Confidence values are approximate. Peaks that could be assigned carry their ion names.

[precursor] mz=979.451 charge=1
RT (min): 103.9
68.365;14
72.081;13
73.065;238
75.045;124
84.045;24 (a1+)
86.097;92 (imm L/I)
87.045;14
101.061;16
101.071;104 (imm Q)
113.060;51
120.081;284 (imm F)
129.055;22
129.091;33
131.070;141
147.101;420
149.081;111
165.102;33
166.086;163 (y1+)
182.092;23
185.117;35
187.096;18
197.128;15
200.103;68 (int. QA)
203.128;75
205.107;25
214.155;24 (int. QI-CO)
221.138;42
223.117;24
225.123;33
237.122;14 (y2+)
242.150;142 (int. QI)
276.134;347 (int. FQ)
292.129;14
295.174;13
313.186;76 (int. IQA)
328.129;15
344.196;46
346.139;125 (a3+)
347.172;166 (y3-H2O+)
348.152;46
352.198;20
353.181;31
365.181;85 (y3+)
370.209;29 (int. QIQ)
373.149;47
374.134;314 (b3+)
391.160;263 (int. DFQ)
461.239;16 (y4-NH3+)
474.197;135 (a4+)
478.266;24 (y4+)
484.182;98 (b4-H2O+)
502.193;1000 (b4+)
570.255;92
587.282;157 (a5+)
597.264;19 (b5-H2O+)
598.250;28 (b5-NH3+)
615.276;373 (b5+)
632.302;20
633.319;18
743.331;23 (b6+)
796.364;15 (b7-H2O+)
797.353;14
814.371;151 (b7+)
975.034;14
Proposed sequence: [-17.0265]-QDFQIQAF 99%
PTMs: cyclisation to pyroglutamate on the N-terminus
Chemical formula: C46H62N10O14
Cleavages seen: 5 of 7
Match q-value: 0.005
From protein: V-type proton ATPase subunit S1 (ATP6AP1, Q15904)
Taxon: Homo sapiens
Measured neutral mass: 978.444 Da
Order not fixed by the main ion series: Q1-F3

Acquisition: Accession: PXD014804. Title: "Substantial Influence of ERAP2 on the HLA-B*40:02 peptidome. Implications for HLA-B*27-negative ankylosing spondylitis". The origin of the sample is Homo sapiens. Sample conditions: strain: HMy2.C1R transfected with HLA-B*40:02; material: B lymphoblastoid cells; extract: HLA class I-bound peptides (W6/32 immunoaffinity, acid elution). Sample preparation did not include digestion with a protease. Fragmentation by HCD; spectra measured on Q Exactive.